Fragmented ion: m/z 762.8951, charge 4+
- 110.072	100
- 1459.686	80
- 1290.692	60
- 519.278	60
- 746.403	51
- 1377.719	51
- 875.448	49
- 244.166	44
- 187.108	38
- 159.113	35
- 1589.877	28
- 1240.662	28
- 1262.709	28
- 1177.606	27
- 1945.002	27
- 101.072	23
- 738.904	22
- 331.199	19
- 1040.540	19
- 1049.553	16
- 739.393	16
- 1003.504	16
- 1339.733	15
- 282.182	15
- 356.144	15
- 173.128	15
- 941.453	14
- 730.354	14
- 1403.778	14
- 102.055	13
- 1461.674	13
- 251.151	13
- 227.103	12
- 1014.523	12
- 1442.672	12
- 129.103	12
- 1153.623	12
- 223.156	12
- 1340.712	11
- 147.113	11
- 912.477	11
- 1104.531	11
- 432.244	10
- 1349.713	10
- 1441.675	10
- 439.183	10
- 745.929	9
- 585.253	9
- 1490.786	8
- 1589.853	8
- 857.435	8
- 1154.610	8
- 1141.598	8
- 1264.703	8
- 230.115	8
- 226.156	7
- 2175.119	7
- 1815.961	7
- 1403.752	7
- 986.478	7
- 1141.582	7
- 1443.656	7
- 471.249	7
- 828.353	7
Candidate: VSIQSRPGSSQLVHIPEETQENISTSPK
Reliability: confident
Lower-ranked matches: none in contention
PTMs: none; Elemental formula: C129H214N38O47; Error: -0.3 ppm; Explained intensity: 67%; From protein: Phospholipid phosphatase-related protein type 4 (Plppr4, Q7TMB7); Residues: 524-551; Precursor neutral mass: 3047.551 Da; Order not fixed by the main ion series: V1-S2, I3-S9, S10-L12, P16-E17, N22-I23
Assigned peaks: 147.113 = y1, 244.166 = y2, 331.199 = y3, 432.244 = y4, 519.278 = y5, 746.403 = y7, 875.448 = y8, 1003.504 = y9, 1459.686 = y13, 730.354 = y13^2+, 187.108 = b2, 912.477 = b9, 1240.662 = b12, 1339.733 = b13, 738.904 = b14^2+, 1589.877 = b15, 1815.961 = b17, 1945.002 = b18, 129.103 = y1-18, 226.156 = y2-18, 857.435 = y8-18, 986.478 = y9-17, 1441.675 = y13-18, 1442.672 = y13-17, 282.182 = b3-18, 1014.523 = b19-18^2+, 159.113 = a2, 223.156 = int(HI-28), 227.103 = int(PE), 230.115 = int(TQ), 251.151 = int(HI), 356.144 = int(PEE), 585.253 = int(PEETQ), 101.072 = immonium Q, 102.055 = immonium E, 110.072 = immonium H

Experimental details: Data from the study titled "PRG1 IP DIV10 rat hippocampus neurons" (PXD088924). Organism of origin: Rattus norvegicus. Recorded for this sample: material: primary hippocampal neurons, immunoprecipitate; time: 10 days in vitro. Enzyme used for proteolysis: trypsin. Measured on Q Exactive HF-X. Peaks come from MaxQuant's processed lists, in which most multiply charged fragments are given as 1+.